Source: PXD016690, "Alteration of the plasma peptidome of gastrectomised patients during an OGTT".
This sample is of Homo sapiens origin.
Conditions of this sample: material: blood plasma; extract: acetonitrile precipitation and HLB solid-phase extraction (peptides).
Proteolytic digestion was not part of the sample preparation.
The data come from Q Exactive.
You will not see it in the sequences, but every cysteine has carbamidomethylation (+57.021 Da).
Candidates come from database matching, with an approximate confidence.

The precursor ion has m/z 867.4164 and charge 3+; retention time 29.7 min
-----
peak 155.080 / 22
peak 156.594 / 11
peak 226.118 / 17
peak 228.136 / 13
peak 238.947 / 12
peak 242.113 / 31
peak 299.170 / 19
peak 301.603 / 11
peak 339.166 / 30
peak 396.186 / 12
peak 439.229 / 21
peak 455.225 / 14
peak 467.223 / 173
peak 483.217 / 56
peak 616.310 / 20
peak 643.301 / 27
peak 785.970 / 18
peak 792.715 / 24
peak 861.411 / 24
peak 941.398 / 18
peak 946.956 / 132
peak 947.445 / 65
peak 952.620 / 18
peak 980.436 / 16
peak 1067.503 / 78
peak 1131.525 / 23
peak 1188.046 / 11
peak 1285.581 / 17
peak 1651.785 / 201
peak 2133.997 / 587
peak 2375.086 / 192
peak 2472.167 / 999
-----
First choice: QPSPGSTLSSSRSVELNGFM(ox)AFRE
Assignment confidence: tentative
Runners-up: QPSP(ox)GSTLSSSRSVELNGFMAFRE (doubtful)
Observed mass: 2599.227 Da
Matched peaks for the leading candidate:
internal PG	155.080
b2	226.118
internal SPG	242.113
b5	467.223
precursor-H2O(3+)	861.411
y19(2+)	1067.503
y22(2+)	1188.046
y19	2133.997
y22	2375.086
y23	2472.167